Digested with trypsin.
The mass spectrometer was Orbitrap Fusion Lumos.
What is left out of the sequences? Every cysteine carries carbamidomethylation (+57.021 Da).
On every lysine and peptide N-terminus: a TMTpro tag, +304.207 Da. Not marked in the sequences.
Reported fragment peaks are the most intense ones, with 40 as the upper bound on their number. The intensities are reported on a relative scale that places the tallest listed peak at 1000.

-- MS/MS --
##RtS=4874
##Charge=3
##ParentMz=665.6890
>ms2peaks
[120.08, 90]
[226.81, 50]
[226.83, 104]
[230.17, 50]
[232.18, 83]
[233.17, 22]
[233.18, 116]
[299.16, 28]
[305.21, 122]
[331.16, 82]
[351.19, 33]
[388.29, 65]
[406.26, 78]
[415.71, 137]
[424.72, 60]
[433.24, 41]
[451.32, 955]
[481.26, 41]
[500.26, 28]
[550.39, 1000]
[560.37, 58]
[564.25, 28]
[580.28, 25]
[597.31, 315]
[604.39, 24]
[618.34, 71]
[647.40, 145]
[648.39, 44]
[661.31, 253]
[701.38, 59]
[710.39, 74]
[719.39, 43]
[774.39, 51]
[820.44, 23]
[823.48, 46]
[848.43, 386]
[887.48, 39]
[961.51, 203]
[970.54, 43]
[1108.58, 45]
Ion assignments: b5 (848.43), y6-CH4SO (597.31), y6 (661.31), b6 (961.51), intact tag (305.21), imm F (120.08), y6++ (331.16), b1 (406.26), y7-CH4SO (710.39), b3 (618.34), b4-H2O (701.38), y7 (774.39), y8-CH4SO (823.48), b7 (1108.58), b4 (719.39), y9-CH4SO (970.54), y8 (887.48), y5 (564.25), y5-CH4SO (500.26), y6-CH4SO++ (299.16), a5 (820.44)
ID: TPDTELFLLPGM[Oxidation]ANR
Chance of being right: 99%
Modified residues: oxidation on M12
Molecular formula: C82[13C]7H144N20[15N]2O27S
Calculated mass: 1994.0468 Da
Precursor error: -0.8 ppm
Backbone bonds with an ion: 9 of 14
Precursor neutral mass: 1994.045 Da
Order not fixed by the main ion series: P2-D3, G11-R15